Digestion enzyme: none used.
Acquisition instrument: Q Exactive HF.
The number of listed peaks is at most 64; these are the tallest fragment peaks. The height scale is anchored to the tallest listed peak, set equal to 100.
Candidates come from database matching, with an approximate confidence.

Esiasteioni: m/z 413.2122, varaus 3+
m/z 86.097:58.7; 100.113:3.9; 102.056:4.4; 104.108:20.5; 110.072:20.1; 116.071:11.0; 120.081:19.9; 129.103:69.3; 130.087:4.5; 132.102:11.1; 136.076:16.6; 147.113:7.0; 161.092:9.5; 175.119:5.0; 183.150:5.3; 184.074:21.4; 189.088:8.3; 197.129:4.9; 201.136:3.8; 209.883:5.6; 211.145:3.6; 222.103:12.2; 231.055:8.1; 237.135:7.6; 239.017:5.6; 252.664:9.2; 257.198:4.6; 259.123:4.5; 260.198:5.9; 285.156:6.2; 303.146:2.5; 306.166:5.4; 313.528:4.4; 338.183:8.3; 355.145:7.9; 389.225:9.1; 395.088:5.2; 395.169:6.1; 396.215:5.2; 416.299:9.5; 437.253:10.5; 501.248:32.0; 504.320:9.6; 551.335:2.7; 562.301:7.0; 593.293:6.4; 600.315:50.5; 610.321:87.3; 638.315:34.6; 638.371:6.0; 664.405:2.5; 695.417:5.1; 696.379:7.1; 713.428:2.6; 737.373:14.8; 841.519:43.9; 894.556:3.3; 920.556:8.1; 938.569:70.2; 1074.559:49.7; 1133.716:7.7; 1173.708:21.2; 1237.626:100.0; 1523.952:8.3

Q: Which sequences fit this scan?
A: GRTWHVYRY - 0.99

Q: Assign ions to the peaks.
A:
- 338.183: y(2)
- 600.315: y(4)
- 501.248: b(4)
- 638.315: b(5)
- 737.373: b(6)
- 610.321: a(5)
- 1237.626: precursor
- 110.072: imm(H)
- 136.076: imm(Y)

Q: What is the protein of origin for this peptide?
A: Laminin subunit beta-2 (LAMB2, P55268), residues 169 to 177.